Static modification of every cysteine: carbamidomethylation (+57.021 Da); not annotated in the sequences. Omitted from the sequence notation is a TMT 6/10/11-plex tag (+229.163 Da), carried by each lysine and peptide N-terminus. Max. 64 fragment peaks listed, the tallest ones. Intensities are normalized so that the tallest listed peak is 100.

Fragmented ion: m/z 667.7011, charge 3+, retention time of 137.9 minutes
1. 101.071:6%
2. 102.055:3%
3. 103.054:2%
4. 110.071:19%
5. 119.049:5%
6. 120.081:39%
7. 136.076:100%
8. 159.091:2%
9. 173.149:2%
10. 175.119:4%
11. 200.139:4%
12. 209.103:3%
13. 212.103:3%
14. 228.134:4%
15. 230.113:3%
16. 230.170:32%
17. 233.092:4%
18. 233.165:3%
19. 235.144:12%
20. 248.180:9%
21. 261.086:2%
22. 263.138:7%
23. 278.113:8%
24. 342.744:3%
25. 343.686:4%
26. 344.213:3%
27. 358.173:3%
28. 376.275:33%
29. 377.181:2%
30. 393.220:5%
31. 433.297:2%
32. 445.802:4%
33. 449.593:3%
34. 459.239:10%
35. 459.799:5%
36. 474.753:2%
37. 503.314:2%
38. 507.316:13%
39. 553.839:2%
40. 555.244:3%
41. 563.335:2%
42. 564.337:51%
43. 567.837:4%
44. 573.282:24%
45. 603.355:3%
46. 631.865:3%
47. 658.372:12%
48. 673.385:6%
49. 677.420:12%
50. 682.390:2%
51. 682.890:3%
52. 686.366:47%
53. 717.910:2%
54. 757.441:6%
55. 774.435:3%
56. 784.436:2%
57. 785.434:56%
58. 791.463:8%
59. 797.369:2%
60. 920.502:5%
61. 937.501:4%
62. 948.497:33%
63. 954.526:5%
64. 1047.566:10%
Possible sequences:
1. NDNLVYVYNLGMK (very high)
Formula: C85[13C]8H147N19[15N]2O25S; Calculated monoisotopic mass: 2000.0807 Da; Precursor error: +0.4 ppm; Intensity explained: 74%; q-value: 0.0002; Protein: Laminin subunit alpha-4 (Lama4, P97927); Measured neutral mass: 2000.081 Da; Stretches of unproven order: none
Explained peaks: 136.08 imm Y, 200.14 internal NL-28, 228.13 internal NL, 230.17 tag ion, 235.14 internal VY-28, 263.14 internal VY, 278.11 internal YN, 344.21 b1, 376.28 y1, 377.18 internal VYN, 459.24 b2, 507.32 y2, 564.34 y3, 573.28 b3, 658.37 y9(2+), 677.42 y4, 686.37 b4, 757.44 a5, 774.44 y5-17, 785.43 b5, 791.46 y5, 920.50 a6, 937.50 y6-17, 948.50 b6, 954.53 y6, 1047.57 b7

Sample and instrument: Biological source: Mus musculus. Primary mouse lung fibroblasts were adapted for two weeks to different temperatures and medium osmolarities to study proteome and phosphoproteome adaptation to changes in water potential. Ten samples (five conditions in duplicate) were TMT-labelled, pooled and fractionated. Digestion was done with trypsin. MS/MS on Q Exactive, fragmentation by HCD.